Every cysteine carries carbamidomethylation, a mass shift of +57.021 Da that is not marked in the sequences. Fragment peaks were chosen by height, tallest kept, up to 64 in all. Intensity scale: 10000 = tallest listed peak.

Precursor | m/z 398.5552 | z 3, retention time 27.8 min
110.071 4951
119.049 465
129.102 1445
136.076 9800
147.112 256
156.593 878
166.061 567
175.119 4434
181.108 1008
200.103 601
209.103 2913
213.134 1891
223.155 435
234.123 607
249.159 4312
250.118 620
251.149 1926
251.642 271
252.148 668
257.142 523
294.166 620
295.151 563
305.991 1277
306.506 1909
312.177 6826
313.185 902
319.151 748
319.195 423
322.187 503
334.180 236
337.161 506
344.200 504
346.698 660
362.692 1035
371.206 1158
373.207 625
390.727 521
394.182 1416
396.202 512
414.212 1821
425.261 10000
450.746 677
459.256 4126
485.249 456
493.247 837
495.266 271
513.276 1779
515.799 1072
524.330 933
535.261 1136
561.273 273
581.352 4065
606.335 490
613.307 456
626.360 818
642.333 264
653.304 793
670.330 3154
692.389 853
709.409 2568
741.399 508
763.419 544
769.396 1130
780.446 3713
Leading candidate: YLHAQGVIHR (confidence 99%)
Modified residues: none
Calculated monoisotopic mass: 1192.6465 Da
Explained intensity: 84%
Bonds covered: 9 of 9
Organism: Homo sapiens
Stretches of unproven order: none
Peak annotations:
- 425.261: y3
- 136.076: imm(Y)
- 312.177: y2
- 110.071: imm(H)
- 175.119: y1
- 249.159: a2
- 459.256: y8 2+
- 581.352: y5
- 780.446: y7
- 670.330: b6
- 209.103: int. HA
- 709.409: y6
- 251.149: int. LH
- 306.506: y8 3+
- 213.134: y3 2+
- 414.212: b3
- 394.182: int. HAQG
- 769.396: b7
- 515.799: y9 2+
- 181.108: int. HA-CO
- 524.330: y4
- 156.593: y2 2+
- 692.389: y6-NH3
- 653.304: b6-NH3
- 450.746: y8-NH3 2+
- 346.698: y6-NH3 2+
- 294.166: y2-H2O
- 234.123: b4-H2O 2+
- 200.103: int. AQ
- 295.151: y2-NH3
- 763.419: y7-NH3
- 390.727: y7 2+
- 396.202: b3-H2O
- 741.399: a7
- 337.161: int. HAQ
- 344.200: y9 3+
- 322.187: int. LHA
- 485.249: b4
- 613.307: b5
- 223.155: int. LH-CO
- 642.333: a6

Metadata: Sampled organism(s): Homo sapiens. MS2 fragmentation method: HCD.